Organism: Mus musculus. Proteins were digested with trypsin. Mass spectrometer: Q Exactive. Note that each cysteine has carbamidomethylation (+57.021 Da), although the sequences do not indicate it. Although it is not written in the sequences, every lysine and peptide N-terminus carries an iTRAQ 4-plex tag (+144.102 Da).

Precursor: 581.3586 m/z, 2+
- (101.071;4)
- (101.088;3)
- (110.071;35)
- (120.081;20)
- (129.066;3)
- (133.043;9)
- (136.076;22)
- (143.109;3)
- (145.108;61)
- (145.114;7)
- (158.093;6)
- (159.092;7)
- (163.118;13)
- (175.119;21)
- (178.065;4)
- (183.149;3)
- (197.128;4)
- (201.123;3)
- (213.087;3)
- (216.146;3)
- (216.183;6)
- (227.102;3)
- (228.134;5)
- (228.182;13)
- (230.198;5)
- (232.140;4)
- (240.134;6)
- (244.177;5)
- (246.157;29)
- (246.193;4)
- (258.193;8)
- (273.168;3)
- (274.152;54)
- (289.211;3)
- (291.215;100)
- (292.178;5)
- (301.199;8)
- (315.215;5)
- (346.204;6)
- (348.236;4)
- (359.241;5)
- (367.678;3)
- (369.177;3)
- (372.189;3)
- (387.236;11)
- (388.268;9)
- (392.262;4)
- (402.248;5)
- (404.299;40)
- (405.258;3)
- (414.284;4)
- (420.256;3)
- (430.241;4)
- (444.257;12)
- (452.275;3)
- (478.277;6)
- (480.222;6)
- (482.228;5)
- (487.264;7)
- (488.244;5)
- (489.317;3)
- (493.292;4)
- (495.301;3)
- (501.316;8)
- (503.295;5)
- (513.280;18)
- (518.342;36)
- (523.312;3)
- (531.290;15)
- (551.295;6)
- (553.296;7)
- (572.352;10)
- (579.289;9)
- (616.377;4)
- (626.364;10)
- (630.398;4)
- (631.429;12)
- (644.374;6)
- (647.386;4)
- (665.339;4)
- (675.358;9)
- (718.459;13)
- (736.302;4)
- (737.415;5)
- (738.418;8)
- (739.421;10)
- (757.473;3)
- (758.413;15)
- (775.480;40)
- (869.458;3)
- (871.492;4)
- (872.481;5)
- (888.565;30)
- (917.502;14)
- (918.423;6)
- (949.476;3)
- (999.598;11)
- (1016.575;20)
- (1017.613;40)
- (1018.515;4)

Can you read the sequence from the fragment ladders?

For the precursor at m/z 581.3586 in charge state 2+, the neutral mass is 1160.703 Da.

y-ion ladder, read starting at the C-terminus, from H2O plus a proton (19.018):
y1 291.215: +272.197 = K(+144.10)
y2 404.299: +113.084 = L/I
y3 518.342: +114.043 = N
y4 631.429: +113.087 = L/I
y5 718.459: +87.030 = S
y6 775.480: +57.021 = G
y7 888.565: +113.085 = L/I
From the last y ion to the intact peptide (MH+): 273.14 = E with the terminal +144.10

b ladder from the N-terminus, baseline proton = 1.007:
b1 274.152: +273.145 = E with the terminal +144.10
b2 387.236: +113.084 = L/I
b3 444.257: +57.021 = G
b4 531.290: +87.033 = S
b5 644.374: +113.084 = L/I
b6 758.413: +114.039 = N
Subtracting water and the last b ion from MH+: 385.29 = perhaps K(+144.10) + L/I (order unknown)

The peptide assignment is EIGSINLK, for which the calculated mass is 1160.701 Da. The steps do not tell L from I, so the letters chosen there are not shown by the ladders.

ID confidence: 99%
Peak assignments:
145.108,cleaved tag
201.123,internal-SI
228.134,internal-IN
246.157,a(1)
274.152,b(1)
291.215,y(1)
359.241,a(2)
372.189,internal-GSIN
387.236,b(2)
404.299,y(2)
444.257,b(3)
501.316,y(3)-NH3
503.295,a(4)
513.280,b(4)-H2O
518.342,y(3)
531.290,b(4)
572.352,parent-H2O^2+
616.377,a(5)
626.364,b(5)-H2O
631.429,y(4)
644.374,b(5)
718.459,y(5)
757.473,y(6)-H2O
758.413,b(6)
775.480,y(6)
888.565,y(7)